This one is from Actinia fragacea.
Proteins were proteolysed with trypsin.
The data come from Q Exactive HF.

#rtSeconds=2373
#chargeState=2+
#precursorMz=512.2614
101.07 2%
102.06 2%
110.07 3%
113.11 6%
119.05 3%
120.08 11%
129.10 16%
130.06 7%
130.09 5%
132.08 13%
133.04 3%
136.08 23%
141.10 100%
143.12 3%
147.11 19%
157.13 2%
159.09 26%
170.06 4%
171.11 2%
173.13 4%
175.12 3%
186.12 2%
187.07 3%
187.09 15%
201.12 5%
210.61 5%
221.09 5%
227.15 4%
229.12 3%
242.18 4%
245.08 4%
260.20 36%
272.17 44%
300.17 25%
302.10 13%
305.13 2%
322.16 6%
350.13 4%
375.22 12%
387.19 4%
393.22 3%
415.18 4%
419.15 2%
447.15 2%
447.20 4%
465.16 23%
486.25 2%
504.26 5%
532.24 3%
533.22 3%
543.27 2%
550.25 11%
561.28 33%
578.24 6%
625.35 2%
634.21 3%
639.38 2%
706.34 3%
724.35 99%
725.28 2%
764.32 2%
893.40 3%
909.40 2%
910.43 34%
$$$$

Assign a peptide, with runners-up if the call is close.
IWYGEDLK (99%)

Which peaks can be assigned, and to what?
102.06 -> imm. E; 129.10 -> y1-H2O; 130.09 -> y1-NH3; 136.08 -> imm. Y; 147.11 -> y1; 159.09 -> imm. W; 187.07 -> internal-GE; 201.12 -> internal-DL-CO; 221.09 -> internal-YG; 229.12 -> internal-DL; 242.18 -> y2-H2O; 245.08 -> internal-ED; 260.20 -> y2; 272.17 -> a2; 300.17 -> b2; 302.10 -> internal-GED; 350.13 -> internal-YGE; 375.22 -> y3; 415.18 -> internal-GEDL; 447.20 -> y7-NH3^2; 465.16 -> internal-YGED; 486.25 -> y4-H2O; 504.26 -> y4; 543.27 -> y5-H2O; 561.28 -> y5; 706.34 -> y6-H2O; 724.35 -> y6; 764.32 -> b6; 893.40 -> y7-NH3; 910.43 -> y7

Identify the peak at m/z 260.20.
It is y2 at m/z 260.20: the last 2 residues (LK), charge 1+.

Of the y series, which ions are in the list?
y1, y2, y3, y4, y5, y6 and y7.

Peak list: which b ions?
b2 and b6.